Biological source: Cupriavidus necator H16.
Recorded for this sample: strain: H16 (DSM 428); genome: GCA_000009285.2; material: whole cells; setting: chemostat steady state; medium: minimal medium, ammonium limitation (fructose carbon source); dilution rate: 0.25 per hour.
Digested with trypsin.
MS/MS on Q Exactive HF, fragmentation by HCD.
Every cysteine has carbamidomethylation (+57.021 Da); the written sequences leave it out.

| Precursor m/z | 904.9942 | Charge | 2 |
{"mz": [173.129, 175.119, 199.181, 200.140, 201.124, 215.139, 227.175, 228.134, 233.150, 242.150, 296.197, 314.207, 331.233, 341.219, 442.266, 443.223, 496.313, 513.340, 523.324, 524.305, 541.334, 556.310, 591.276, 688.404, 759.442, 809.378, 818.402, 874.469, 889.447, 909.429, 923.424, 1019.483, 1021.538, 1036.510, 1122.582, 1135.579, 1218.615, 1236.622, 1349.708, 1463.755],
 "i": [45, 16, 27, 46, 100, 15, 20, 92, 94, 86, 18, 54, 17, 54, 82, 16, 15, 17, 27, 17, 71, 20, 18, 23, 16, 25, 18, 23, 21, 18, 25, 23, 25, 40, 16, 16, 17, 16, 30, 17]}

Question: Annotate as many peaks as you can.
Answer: 201.124 = b2, 233.150 = y2, 228.134 = int. QV, 242.150 = int. LQ, 442.266 = b4, 541.334 = b5, 341.219 = int. LQV, 314.207 = b3, 200.140 = int. QV-CO, 173.129 = a2, 1349.708 = b12, 523.324 = b5-H2O, 199.181 = int. LL-CO, 1021.538 = b9, 688.404 = b6, 874.469 = b8, 227.175 = int. LL, 296.197 = b3-H2O, 524.305 = b5-NH3, 513.340 = a5, 1218.615 = b11-H2O, 1463.755 = b13, 1236.622 = b11, 759.442 = b7, 1122.582 = b10, 443.223 = int. TNLN, 215.139 = y2-H2O

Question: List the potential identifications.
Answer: SLLQVFADFTNLNIIT
Certainty: 0.99

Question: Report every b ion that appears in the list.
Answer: b2, b3, b4, b5, b6, b7, b8, b9, b10, b11, b12 and b13.

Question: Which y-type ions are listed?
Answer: y2.

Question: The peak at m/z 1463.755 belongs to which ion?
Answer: The signal at m/z 1463.755 corresponds to b13, namely the first 13 residues (SLLQVFADFTNLN), charge 1+.